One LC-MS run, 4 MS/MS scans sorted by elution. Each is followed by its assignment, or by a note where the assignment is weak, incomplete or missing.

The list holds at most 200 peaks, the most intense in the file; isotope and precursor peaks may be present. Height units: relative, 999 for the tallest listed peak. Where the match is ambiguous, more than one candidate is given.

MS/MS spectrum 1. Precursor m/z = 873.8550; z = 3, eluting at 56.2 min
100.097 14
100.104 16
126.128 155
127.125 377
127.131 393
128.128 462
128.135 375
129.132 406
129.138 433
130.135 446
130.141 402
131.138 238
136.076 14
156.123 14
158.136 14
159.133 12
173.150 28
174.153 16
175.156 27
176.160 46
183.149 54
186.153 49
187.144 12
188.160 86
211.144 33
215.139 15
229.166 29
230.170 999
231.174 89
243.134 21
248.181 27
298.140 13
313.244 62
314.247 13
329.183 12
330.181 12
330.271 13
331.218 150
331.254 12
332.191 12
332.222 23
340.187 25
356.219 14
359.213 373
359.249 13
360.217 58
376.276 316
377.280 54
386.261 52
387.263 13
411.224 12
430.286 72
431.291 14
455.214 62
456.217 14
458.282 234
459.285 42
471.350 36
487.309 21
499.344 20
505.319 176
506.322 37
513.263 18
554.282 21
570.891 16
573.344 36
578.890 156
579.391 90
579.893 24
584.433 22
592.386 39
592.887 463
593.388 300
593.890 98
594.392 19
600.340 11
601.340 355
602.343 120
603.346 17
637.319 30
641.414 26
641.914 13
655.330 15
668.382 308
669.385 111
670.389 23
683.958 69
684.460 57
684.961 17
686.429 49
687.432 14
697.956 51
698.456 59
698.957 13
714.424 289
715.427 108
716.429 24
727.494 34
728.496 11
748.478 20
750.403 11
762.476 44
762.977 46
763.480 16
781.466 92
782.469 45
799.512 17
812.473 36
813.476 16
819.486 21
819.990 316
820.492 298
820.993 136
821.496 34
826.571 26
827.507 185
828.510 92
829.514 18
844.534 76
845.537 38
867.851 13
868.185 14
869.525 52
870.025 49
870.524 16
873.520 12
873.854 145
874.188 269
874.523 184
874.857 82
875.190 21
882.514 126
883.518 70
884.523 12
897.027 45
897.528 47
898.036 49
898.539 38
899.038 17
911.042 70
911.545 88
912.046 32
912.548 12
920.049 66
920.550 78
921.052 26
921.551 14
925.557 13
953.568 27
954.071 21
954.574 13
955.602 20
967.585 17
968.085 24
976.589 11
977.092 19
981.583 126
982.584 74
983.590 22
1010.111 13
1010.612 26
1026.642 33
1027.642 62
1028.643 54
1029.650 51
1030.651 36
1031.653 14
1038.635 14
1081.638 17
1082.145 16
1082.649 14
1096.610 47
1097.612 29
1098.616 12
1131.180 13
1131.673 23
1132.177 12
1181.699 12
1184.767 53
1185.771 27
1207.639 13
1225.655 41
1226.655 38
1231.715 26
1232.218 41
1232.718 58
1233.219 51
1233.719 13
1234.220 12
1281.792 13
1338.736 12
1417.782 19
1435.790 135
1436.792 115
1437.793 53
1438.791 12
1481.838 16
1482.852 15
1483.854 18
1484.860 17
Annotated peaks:
ion	m/z
intact tag	230.170
b6^2+	592.887
reporter ion	128.128
reporter ion	130.135
reporter ion	129.138
reporter ion	129.132
reporter ion	130.141
reporter ion	127.131
reporter ion	127.125
reporter ion	128.135
b1	359.213
b3	601.340
y1	376.276
b10^2+	819.990
y3	668.382
b6^2+ 13C	593.388
b10^2+ 13C	820.492
b4	714.424
parent^3+ 13C	874.188
reporter ion	131.138
b2	458.282
b5	827.507
parent^3+ 13C2	874.523
y2	505.319
reporter ion	126.128
a1	331.218
parent^3+	873.854
b10^2+ 13C2	820.993
y10	1435.790
y5	882.514
y6	981.583
b3 13C	602.343
y10 13C	1436.792
y3 13C	669.385
b4 13C	715.427
b6^2+ 13C2	593.890
y4	781.466
b5 13C	828.510
intact tag 13C	231.174
b12-18^2+ 13C	911.545
parent^3+ 13C3	874.857
b12^2+ 13C	920.550
y6 13C	982.584
a2	430.286
y5 13C	883.518
b12-18^2+	911.042
b12^2+	920.049
int. PIED	455.214
b8^2+ 13C	698.456
b1 13C	360.217
y1 13C	377.280
int. PI-28	183.149
y10 13C2	1437.793
b6	1184.767
b11^2+	869.525
b8^2+	697.956
a4	686.429
b11^2+ 13C	870.025
y11^2+ 13C2	898.036
y7	1096.610
y11^2+ 13C	897.528
b9^2+ 13C	762.977
y4 13C	782.469
y11^2+	897.027
b9^2+	762.476
b2 13C	459.285
y8	1225.655
y11^2+ 13C3	898.539
y8 13C	1226.655
y2 13C	506.322
a3	573.344
int. LK[TMT6plex]	471.350
b10^2+ 13C3	821.496
int. E[Methyl]LLK[TMT6plex]	727.494
int. PI	211.144
b12-18^2+ 13C2	912.046
y7 13C	1097.612
b6 13C	1185.771
y12^2+	953.568
y13^2+ 13C	1010.612
b7^2+	641.414
b12^2+ 13C2	921.052
int. PIE	340.187
b13-17^2+	968.085
b4 13C2	716.429
y15^2+ 13C	1131.673
y3 13C2	670.389
a1 13C	332.222
int. LLK[TMT6plex]	584.433
y6 13C2	983.590
y12^2+ 13C	954.071
y2-18	487.309
int. VE[Methyl]	243.134
int. PIEDV	554.282
b13^2+ 13C	977.092
y10-18	1417.782
b6^2+ 13C3	594.392
b5 13C2	829.514
b13-18^2+	967.585
b3 13C2	603.346
a5	799.512
y14^2+	1081.638
b11^2+ 13C2	870.524
y14^2+ 13C	1082.145
b9^2+ 13C2	763.480
int. PIEDVT	655.330
int. TI	215.139
imm. Y	136.076
a2 13C	431.291
int. PIED 13C	456.217
int. VE[Methyl]L	356.219
parent-18^3+ 13C	868.185
a4 13C	687.432
b12^2+ 13C3	921.551
y14^2+ 13C2	1082.649
parent-18^3+	867.851
y15^2+	1131.180
y12^2+ 13C2	954.574
y1-17	359.249
b8^2+ 13C2	698.957
y13^2+	1010.111
b7^2+ 13C	641.914
y8-18	1207.639
y5 13C2	884.523
y15^2+ 13C2	1132.177
y10 13C3	1438.791
y7 13C2	1098.616
int. TI-28	187.144
y9	1338.736
b12-18^2+ 13C3	912.548
b13^2+	976.589
int. E[Methyl]LLK[TMT6plex] 13C	728.496
Suggested sequence: [TMT6plex]-EVE[Methyl]LLK[TMT6plex]PIEDVTIYEK[TMT6plex] (good, 90%)
Organism: Mus musculus | Precursor neutral mass: 2618.543 Da

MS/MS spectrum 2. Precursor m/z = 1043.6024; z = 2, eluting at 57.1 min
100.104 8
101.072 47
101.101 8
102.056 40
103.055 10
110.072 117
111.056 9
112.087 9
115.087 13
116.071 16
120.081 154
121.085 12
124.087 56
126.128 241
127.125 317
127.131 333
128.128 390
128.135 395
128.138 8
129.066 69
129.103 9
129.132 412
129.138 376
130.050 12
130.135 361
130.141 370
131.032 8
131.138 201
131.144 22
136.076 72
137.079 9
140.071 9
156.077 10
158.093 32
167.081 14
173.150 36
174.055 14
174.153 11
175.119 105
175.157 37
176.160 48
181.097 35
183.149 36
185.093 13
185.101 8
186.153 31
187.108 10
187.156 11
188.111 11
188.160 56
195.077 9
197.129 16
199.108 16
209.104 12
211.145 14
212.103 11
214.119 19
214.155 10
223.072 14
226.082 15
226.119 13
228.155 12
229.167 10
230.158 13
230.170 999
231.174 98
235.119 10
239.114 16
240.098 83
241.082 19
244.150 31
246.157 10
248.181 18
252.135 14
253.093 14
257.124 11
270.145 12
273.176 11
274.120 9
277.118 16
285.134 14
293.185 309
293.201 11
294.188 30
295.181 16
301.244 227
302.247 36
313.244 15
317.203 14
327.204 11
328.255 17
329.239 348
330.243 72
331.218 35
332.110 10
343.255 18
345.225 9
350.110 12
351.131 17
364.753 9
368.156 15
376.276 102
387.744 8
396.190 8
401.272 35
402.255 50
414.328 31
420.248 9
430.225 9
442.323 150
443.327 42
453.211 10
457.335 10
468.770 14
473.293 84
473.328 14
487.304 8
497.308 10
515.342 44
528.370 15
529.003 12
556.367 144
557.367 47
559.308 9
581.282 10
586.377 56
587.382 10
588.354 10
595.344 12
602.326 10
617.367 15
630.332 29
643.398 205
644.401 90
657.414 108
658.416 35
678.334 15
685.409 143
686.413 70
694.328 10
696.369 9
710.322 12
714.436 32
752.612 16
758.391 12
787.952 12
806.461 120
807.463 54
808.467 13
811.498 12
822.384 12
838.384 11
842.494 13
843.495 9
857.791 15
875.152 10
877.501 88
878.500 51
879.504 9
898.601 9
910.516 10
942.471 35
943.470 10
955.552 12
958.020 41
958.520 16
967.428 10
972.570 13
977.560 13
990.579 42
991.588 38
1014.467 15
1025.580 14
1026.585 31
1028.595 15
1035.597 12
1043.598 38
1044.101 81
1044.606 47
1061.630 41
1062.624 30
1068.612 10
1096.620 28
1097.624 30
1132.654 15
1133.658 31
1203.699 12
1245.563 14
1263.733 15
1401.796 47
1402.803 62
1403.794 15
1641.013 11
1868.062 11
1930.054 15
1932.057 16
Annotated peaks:
ion	m/z
intact tag	230.170
reporter ion	129.132
reporter ion	128.135
reporter ion	128.128
reporter ion	129.138
reporter ion	130.141
reporter ion	130.135
b1	329.239
reporter ion	127.131
reporter ion	127.125
reporter ion	126.128
a1	301.244
y4	643.398
reporter ion	131.138
b2	442.323
b3	556.367
b4	685.409
y5	806.461
a4	657.414
y1	376.276
intact tag 13C	231.174
y4 13C	644.401
y6	877.501
y2	473.293
parent^2+ 13C	1044.101
b1 13C	330.243
imm. Y	136.076
b4 13C	686.413
y12 13C	1402.803
y3	586.377
y5 13C	807.463
y6 13C	878.500
parent^2+ 13C2	1044.606
y12	1401.796
b3 13C	557.367
b2 13C	443.327
y7	990.579
y8	1061.630
imm. E	102.056
parent^2+	1043.598
y7 13C	991.588
a1 13C	302.247
a4 13C	658.416
a2	414.328
y8 13C	1062.624
b9 13C	1097.624
b9	1096.620
reporter ion	131.144
int. AAA	214.119
a3	528.370
y9	1132.654
b8	1025.580
int. PTA-18	252.135
y7-18	972.570
y5 13C2	808.467
y10	1203.699
int. PTA	270.145
int. AAAL	327.204
y3 13C	587.382
y6 13C2	879.504
imm. Y 13C	137.079
reporter ion	128.138
Suggested sequence: [TMT6plex]-VINEPTAAALAYGLD[Dehydrated]K[TMT6plex] (good, 90%)
Organism: Mus musculus | Precursor neutral mass: 2085.190 Da

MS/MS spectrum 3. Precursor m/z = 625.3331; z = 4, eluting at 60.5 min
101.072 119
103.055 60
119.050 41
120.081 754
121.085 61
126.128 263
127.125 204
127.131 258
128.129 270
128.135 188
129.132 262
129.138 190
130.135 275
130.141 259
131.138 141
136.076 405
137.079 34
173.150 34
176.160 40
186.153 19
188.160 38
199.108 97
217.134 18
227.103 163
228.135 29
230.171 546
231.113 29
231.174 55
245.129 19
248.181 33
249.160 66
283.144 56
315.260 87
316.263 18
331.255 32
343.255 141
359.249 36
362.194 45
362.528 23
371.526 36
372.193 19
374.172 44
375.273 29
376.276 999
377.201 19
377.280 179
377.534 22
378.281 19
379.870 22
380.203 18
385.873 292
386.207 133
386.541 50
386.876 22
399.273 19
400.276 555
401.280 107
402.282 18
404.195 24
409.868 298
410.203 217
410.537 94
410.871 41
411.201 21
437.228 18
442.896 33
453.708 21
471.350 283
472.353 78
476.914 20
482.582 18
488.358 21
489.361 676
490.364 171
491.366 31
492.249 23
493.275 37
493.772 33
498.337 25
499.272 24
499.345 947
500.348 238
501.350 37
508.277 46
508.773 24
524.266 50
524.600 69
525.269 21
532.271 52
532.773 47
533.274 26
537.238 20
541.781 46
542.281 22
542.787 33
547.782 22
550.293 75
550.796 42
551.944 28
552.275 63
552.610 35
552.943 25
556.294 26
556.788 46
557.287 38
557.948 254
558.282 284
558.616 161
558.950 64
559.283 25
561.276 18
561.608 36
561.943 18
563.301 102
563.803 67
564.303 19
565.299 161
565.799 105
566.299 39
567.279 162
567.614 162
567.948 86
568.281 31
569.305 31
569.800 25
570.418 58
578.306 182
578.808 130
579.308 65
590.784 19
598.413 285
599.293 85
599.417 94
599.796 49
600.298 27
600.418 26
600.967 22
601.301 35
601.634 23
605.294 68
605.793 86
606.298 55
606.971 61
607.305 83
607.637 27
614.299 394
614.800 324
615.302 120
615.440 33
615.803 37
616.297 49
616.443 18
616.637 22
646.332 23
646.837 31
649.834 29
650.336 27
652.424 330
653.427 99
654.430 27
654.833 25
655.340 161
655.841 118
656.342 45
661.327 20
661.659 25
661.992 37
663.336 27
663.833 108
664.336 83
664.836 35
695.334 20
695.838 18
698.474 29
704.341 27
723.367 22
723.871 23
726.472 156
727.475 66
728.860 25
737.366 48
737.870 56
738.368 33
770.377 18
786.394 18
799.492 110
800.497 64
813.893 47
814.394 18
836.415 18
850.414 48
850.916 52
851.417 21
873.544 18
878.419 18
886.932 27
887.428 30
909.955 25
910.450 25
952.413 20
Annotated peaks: -
Suggested sequence: no peptide assigned
Precursor neutral mass: 2497.303 Da

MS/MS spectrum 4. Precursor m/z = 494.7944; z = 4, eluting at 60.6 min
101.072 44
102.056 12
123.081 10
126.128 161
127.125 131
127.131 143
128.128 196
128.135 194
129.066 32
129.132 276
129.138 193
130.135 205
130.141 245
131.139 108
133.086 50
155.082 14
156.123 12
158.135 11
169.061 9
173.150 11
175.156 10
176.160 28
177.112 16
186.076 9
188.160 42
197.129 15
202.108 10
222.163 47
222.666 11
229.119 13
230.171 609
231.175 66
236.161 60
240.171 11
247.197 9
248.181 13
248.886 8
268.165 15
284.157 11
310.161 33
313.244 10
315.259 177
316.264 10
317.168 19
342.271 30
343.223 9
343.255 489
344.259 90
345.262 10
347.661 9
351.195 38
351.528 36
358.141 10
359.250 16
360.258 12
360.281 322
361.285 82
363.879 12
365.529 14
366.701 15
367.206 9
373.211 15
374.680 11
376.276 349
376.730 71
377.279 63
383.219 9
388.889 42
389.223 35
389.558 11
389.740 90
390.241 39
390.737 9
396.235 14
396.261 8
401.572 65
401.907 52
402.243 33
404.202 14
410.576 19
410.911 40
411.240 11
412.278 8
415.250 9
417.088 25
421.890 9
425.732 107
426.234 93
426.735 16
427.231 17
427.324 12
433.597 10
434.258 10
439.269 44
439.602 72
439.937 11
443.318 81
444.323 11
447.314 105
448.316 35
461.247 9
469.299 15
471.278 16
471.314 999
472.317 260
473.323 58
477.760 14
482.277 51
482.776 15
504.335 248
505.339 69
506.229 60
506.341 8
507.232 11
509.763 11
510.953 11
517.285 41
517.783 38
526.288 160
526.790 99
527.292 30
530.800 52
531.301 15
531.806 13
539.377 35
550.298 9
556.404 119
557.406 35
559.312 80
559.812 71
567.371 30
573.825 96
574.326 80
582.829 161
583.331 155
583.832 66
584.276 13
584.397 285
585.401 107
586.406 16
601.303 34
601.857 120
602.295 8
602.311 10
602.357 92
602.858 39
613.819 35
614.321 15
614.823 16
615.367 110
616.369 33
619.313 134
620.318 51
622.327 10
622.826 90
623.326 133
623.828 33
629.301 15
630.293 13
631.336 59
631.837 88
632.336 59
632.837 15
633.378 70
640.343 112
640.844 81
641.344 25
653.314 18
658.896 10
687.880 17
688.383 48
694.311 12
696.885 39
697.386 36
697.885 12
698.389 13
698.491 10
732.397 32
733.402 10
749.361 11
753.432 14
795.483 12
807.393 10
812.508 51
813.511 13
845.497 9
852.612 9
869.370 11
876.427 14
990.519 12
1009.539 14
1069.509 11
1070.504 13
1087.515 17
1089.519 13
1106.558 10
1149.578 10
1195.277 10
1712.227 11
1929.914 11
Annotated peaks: -
Suggested sequence: unknown
Precursor neutral mass: 1975.148 Da

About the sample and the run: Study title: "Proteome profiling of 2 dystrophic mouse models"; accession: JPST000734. The material is from Mus musculus. Conditions of this sample: strain: C57BL/6 background; material: tibialis anterior muscle; health: mixed: healthy and Duchenne muscular dystrophy models; time: 16 weeks of age; multiplexed genotypes: wild type, mdx, mdx52 (3 mice each); fraction: IEF fraction 44. enzyme=trypsin. The mass spectrometer used was Q Exactive, with HCD as the fragmentation method.